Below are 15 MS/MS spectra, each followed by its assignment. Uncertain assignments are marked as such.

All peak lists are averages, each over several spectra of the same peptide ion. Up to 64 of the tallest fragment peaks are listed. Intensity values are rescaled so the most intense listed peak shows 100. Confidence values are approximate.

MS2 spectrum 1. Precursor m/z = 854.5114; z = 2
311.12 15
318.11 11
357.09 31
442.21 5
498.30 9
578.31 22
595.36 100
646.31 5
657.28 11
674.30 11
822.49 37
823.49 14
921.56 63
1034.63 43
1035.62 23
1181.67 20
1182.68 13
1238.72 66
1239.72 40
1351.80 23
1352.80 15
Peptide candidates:
1. ENILGFIVQVPPLLR 99%
Elemental formula: C81H134N20O20 | Intensity explained: 95% | Backbone bonds with an ion: 8 of 14
Identified fragments: 357.09 b3+, 442.21 a4+, 498.30 y4+, 578.31 y5-NH3+, 595.36 y5+, 646.31 a6+, 657.28 b6-NH3+, 674.30 b6+, 822.49 y7+, 823.49 y7+ 13C, 921.56 y8+, 1034.63 y9+, 1035.62 y9+ 13C, 1181.67 y10+, 1182.68 y10+ 13C, 1238.72 y11+, 1239.72 y11+ 13C, 1351.80 y12+, 1352.80 y12+ 13C

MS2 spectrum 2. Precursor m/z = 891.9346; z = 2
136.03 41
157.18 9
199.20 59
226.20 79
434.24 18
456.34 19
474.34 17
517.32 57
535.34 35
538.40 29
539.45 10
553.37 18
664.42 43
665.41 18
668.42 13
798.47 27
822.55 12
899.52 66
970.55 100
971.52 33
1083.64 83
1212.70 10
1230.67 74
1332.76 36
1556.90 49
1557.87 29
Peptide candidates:
1. EPPQTFLATMEEYVK 99%
Elemental formula: C81H123N17O26S | Intensity explained: 69% | Backbone bonds with an ion: 7 of 14
Identified fragments: 136.03 imm. Y, 199.20 a2+, 434.24 b4-H2O+, 535.34 b5-H2O+, 538.40 y4+, 539.45 y4+ 13C, 553.37 b5+, 798.47 y6+, 899.52 y7+, 970.55 y8+, 971.52 y8+ 13C, 1083.64 y9+, 1212.70 y10-H2O+, 1230.67 y10+, 1556.90 y13+, 1557.87 y13+ 13C

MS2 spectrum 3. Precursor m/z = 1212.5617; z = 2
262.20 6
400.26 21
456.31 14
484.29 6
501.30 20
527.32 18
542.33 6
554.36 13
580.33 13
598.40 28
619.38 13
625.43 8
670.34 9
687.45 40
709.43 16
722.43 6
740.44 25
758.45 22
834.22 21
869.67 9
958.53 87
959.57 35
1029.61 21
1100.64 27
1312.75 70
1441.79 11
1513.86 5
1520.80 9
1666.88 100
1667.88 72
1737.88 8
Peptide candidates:
1. ADAAATDAAPGAEPDAAPLENTAADK 90%
Elemental formula: C100H158N28O42 | Intensity explained: 86% | Backbone bonds with an ion: 11 of 25
Identified fragments: 262.20 y2+, 400.26 b5+, 484.29 b6-NH3+, 501.30 b6+, 598.40 b7-H2O+, 619.38 y6+, 670.34 b8-NH3+, 687.45 b8+, 740.44 b9-H2O+, 758.45 b9+, 834.22 y17++, 869.67 y18++, 958.53 y9+, 959.57 y9+ 13C, 1029.61 y10+, 1100.64 y11+, 1312.75 y13+, 1441.79 y14+, 1666.88 y17+, 1667.88 y17+ 13C, 1737.88 y18+

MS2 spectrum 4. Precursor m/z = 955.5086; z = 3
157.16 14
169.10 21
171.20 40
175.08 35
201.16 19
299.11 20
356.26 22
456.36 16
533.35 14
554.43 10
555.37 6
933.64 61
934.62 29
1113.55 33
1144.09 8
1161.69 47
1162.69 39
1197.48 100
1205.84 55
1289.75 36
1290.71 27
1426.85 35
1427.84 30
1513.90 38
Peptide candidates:
1. AVGNLQGLALSDVLSHQLDITDASSIAR 90%
Elemental formula: C122H206N36O43 | Intensity explained: 71% | Backbone bonds with an ion: 10 of 27
Identified fragments: 157.16 y1-H2O+, 171.20 b2+, 175.08 y1+, 533.35 y5+, 933.64 y9+, 934.62 y9+ 13C, 1113.55 y21++, 1161.69 y11+, 1162.69 y11+ 13C, 1205.84 y23++, 1289.75 y12+, 1290.71 y12+ 13C, 1426.85 y13+, 1427.84 y13+ 13C, 1513.90 y14+

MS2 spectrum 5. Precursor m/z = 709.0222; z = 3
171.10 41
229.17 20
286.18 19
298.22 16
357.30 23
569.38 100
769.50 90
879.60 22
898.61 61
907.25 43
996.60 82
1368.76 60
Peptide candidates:
1. ALQSEDISN[+0.9840]GLVQSIHDAAR 85%
Elemental formula: C88H145N27O34 | Intensity explained: 72% | Backbone bonds with an ion: 5 of 19
Identified fragments: 229.17 y2-NH3+, 569.38 y5+, 769.50 y7+, 879.60 y8-H2O+, 907.25 y17++, 996.60 y9+, 1368.76 y13+

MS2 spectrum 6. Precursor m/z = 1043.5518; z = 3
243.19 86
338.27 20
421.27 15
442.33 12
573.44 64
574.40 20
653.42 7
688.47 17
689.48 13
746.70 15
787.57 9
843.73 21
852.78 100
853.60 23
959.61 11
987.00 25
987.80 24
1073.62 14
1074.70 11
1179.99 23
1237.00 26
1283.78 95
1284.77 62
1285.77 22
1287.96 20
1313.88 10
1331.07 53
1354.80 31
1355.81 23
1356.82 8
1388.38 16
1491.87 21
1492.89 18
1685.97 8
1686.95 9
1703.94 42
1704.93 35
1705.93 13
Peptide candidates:
1. EIILSTNSGQIGVLPN[+0.9840]HAPINTAVDMGPLR 70%
2. EIILSTNSGQIGVLPNHAPIN[+0.9840]TAVDMGPLR 25%
Protein's organism: Zea mays
Identified fragments, assuming the first: 243.19 b2+, 338.27 b3-H2O+, 442.33 y4+, 573.44 y5+, 574.40 y5+ 13C, 688.47 y6+, 746.70 y14++, 787.57 y7+, 843.73 y16-H2O++, 852.78 y16++, 959.61 y9+, 987.00 y19++, 1073.62 y10+, 1074.70 y10+ 13C, 1179.99 y23++, 1237.00 y24++, 1283.78 y12+, 1284.77 y12+ 13C, 1331.07 y26++, 1354.80 y13+, 1355.81 y13+ 13C, 1491.87 y14+, 1492.89 y14+ 13C, 1685.97 y16-H2O+, 1686.95 y16-NH3+, 1703.94 y16+, 1704.93 y16+ 13C

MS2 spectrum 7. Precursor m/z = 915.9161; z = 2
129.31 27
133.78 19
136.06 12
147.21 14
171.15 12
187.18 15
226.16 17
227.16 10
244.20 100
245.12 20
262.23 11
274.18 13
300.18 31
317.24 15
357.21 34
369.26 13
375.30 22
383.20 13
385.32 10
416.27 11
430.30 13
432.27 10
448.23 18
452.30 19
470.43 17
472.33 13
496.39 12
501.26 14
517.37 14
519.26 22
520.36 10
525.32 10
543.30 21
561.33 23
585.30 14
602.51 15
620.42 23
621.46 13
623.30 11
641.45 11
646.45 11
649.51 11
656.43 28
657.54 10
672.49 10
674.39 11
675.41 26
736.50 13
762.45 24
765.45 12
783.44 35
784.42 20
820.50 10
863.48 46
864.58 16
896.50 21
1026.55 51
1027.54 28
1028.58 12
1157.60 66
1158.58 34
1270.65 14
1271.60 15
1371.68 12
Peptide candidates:
1. ADIC[+57.0215]TIMYTSGTTGDPK 99%
Elemental formula: C76H123N19O29S2 | Intensity explained: 51% | Backbone bonds with an ion: 13 of 16
Identified fragments: 136.06 imm. Y, 147.21 y1+, 187.18 b2+, 226.16 y2-H2O+, 244.20 y2+, 300.18 b3+, 416.27 y4+, 432.27 a4+ or y9++, 517.37 y5+, 543.30 b5-H2O+, 561.33 b5+, 646.45 a6+, 656.43 b6-H2O+, 657.54 b6-H2O+ 13C, 674.39 b6+, 675.41 y7+, 762.45 y8+, 863.48 y9+, 864.58 y9+ 13C, 1026.55 y10+, 1027.54 y10+ 13C, 1157.60 y11+, 1158.58 y11+ 13C, 1270.65 y12+, 1371.68 y13+

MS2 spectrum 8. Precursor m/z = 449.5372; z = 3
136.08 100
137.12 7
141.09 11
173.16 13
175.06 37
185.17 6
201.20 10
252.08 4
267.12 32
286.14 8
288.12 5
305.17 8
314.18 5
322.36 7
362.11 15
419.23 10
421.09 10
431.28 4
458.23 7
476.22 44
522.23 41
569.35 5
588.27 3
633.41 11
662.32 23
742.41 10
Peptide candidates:
1. EHIAAYGEGN[+0.9840]ER 99%
Elemental formula: C56H83N17O22 | Intensity explained: 75% | Backbone bonds with an ion: 6 of 11
Identified fragments: 136.08 imm. Y, 175.06 y1+, 267.12 b2+, 286.14 y2-H2O+, 362.11 b3-H2O+, 419.23 y3+, 458.23 y4-H2O+, 476.22 y4+, 522.23 b5+ or b10++, 588.27 y5-NH3+, 662.32 y6+, 742.41 b7+

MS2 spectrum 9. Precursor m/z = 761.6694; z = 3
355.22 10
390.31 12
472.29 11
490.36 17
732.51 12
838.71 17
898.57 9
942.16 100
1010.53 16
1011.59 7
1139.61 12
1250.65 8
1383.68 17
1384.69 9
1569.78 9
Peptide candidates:
1. EASLPTDWDEEDYDNLDKK 90%
Elemental formula: C98H143N23O40 | Intensity explained: 76% | Backbone bonds with an ion: 7 of 18
Identified fragments: 390.31 y3+, 732.51 y6+, 942.16 y15++, 1010.53 y8+, 1011.59 y8+ 13C, 1139.61 y9+, 1250.65 y10-H2O+, 1383.68 y11+, 1384.69 y11+ 13C, 1569.78 y12+

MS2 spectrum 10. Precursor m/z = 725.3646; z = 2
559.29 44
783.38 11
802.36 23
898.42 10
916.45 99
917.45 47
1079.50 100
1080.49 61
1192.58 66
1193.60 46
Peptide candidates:
1. EQLYDELVDGLR 90%
Elemental formula: C63H100N16O23 | Intensity explained: 96% | Backbone bonds with an ion: 4 of 11
Identified fragments: 559.29 y5+, 783.38 y7-H2O+, 898.42 y8-H2O+, 916.45 y8+, 917.45 y8+ 13C, 1079.50 y9+, 1080.49 y9+ 13C, 1192.58 y10+, 1193.60 y10+ 13C

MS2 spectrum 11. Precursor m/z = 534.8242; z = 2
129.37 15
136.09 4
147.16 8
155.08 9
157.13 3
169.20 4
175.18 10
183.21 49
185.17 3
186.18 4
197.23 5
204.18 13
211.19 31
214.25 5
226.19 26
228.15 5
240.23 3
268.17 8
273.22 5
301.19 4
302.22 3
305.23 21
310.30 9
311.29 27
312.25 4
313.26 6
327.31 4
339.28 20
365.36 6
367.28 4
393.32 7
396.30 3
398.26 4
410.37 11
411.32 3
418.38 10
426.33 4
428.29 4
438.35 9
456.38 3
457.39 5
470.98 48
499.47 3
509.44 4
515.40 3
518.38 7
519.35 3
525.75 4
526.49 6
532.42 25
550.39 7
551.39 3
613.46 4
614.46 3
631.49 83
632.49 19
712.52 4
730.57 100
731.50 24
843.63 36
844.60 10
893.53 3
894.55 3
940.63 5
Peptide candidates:
1. AGPLVVNLTGK 99%
Elemental formula: C48H85N13O14 | Intensity explained: 65% | Backbone bonds with an ion: 10 of 10
Identified fragments: 147.16 y1+, 186.18 y2-H2O+, 204.18 y2+, 226.19 b3+, 305.23 y3+, 311.29 a4+, 339.28 b4+, 410.37 a5+, 418.38 y4+, 438.35 b5+, 470.98 y9++, 499.47 y10++, 509.44 a6+, 515.40 y5-NH3+, 532.42 y5+, 613.46 y6-H2O+, 631.49 y6+, 632.49 y6+ 13C, 712.52 y7-H2O+, 730.57 y7+, 731.50 y7+ 13C, 843.63 y8+, 844.60 y8+ 13C, 940.63 y9+

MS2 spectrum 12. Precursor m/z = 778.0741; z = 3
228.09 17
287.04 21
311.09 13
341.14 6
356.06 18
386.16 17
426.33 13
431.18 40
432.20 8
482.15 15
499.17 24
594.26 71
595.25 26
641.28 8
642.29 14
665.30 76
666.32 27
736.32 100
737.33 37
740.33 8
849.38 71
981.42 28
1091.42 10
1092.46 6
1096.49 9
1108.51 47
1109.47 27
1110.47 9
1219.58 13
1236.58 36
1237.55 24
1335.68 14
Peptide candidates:
1. EQVAALVSAQVQQMLAAYAANR 90%
Elemental formula: C100H166N30O32S | Intensity explained: 79% | Backbone bonds with an ion: 10 of 21
Identified fragments: 356.06 b7++, 431.18 y4+, 432.20 y4+ 13C, 482.15 b5-NH3+, 499.17 b5+, 594.26 y5+, 665.30 y6+, 666.32 y6+ 13C, 736.32 y7+, 737.33 y7+ 13C, 849.38 y8+, 1091.42 y10-NH3+, 1092.46 y10-NH3+ 13C, 1096.49 b11+, 1108.51 y10+, 1109.47 y10+ 13C, 1219.58 y11-NH3+, 1236.58 y11+, 1237.55 y11+ 13C, 1335.68 y12+

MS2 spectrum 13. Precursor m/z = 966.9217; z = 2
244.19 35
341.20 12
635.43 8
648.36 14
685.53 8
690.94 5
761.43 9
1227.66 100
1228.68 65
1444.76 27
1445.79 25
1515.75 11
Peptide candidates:
1. ADAC[+57.0215]AGC[+57.0215]PNQQIC[+57.0215]ATAPK 60%
Identified fragments: 244.19 y2+, 685.53 y12-H2O++, 1227.66 y11+, 1228.68 y11+ 13C, 1444.76 y13+, 1445.79 y13+ 13C, 1515.75 y14+

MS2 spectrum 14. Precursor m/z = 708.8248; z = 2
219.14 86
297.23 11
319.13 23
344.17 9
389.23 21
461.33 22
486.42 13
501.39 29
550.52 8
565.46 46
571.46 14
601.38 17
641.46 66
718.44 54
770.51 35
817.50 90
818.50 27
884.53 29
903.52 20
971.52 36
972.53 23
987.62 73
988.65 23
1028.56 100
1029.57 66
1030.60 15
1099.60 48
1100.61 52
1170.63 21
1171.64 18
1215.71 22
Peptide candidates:
1. DMAAGSDEPGLPTR 90%
Elemental formula: C57H93N17O23S | Intensity explained: 42% | Backbone bonds with an ion: 5 of 13
Identified fragments: 219.14 a2+, 389.23 b4+, 486.42 y4+ or y9++, 550.52 y11++, 884.53 y8+, 971.52 y9+, 972.53 y9+ 13C, 1028.56 y10+, 1029.57 y10+ 13C, 1099.60 y11+, 1170.63 y12+, 1171.64 y12+ 13C

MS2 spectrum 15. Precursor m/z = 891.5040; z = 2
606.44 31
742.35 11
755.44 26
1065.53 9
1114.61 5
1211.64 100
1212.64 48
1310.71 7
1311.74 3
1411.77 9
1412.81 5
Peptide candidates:
1. [+42.0106]-AGTVTVPGSSKPSTPLLK 90%
Elemental formula: C79H136N20O26 | Intensity explained: 92% | Backbone bonds with an ion: 5 of 17
Identified fragments: 606.44 y12++ or b13++, 755.44 y7+, 1114.61 y11+, 1211.64 y12+, 1212.64 y12+ 13C, 1310.71 y13+, 1311.74 y13+ 13C, 1411.77 y14+, 1412.81 y14+ 13C

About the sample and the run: Sample from Zea mays. Fragmentation = HCD. Fragment m/z values are accurate only to about 0.5.